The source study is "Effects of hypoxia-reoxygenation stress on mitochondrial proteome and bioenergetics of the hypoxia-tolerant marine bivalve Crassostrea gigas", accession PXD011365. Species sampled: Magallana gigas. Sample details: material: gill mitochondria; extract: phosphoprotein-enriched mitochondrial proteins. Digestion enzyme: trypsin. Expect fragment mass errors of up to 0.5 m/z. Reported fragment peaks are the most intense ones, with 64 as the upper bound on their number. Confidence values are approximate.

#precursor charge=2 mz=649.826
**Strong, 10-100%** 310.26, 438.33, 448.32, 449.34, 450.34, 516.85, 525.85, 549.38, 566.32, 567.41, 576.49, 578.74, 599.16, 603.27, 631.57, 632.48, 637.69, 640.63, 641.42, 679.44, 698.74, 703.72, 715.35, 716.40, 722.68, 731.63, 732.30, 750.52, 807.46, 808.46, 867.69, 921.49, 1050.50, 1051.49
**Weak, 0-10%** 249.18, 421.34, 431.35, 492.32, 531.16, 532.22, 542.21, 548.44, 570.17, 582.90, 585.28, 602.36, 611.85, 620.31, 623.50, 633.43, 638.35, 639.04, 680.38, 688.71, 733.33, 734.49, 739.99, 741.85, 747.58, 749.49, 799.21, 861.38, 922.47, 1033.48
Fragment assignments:
* 310.26 = y2
* 438.33 = y3
* 566.32 = y4
* 679.44 = y5
* 750.52 = y6
* 807.46 = y7
* 921.49 = y8
* 1050.50 = y9
* 525.85 = y9++
* 576.49 = y10++
* 249.18 = b2
* 492.32 = b4
* 620.31 = b6
* 861.38 = b8
* 421.34 = y3-NH3
* 548.44 = y4-H2O
* 1033.48 = y9-NH3
* 531.16 = b5-H2O
* 532.22 = b5-NH3
* 602.36 = b6-H2O
* 603.27 = b6-NH3
* 715.35 = b7-H2O
* 716.40 = b7-NH3
* 549.38 = b5 or y4-NH3
* 640.63 = precursor-H2O++
* 567.41 = y4 13C
* 680.38 = y5 13C
* 808.46 = y7 13C
* 922.47 = y8 13C
* 1051.49 = y9 13C
Ranked matches:
1) FTENGAIQQYK: 90%
Intensity explained: 45%; Bonds covered: 9 of 10; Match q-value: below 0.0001; Neutral mass: 1297.637 Da; Order not fixed by the main ion series: Y10-K11